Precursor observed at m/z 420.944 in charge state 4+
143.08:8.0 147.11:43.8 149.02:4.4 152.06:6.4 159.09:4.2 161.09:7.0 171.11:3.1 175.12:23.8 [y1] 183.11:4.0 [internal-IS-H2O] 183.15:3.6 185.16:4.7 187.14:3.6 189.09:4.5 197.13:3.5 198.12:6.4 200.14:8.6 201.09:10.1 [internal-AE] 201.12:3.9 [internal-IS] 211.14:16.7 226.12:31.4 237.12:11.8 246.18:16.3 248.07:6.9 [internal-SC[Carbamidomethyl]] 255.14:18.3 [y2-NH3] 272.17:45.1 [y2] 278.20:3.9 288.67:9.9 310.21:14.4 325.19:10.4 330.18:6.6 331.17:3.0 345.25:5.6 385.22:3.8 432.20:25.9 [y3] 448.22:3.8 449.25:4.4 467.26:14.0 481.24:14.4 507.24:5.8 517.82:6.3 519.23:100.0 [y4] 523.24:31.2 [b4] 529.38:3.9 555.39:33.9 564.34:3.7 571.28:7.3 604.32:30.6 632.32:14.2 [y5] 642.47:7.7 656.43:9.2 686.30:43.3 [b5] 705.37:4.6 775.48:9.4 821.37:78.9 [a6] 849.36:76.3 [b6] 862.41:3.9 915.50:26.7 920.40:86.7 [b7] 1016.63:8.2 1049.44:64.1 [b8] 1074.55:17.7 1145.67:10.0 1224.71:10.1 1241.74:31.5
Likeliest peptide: [Carbamidomethyl]-HRGDYYAEISC[Carbamidomethyl]PR
ID confidence: tentative
Other candidates: H[Carbamidomethyl]RGDYYAEISC[Carbamidomethyl]PR, speculative
Too few site-determining ions to place the modification firmly.
Neutral mass: 1679.747 Da

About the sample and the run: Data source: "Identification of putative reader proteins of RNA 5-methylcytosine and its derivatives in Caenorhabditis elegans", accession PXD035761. Sample origin: Caenorhabditis elegans. The enzyme used for digestion was trypsin. Instrument used: Q Exactive. Fragments with a clear isotope pattern were recalculated as singly charged ions.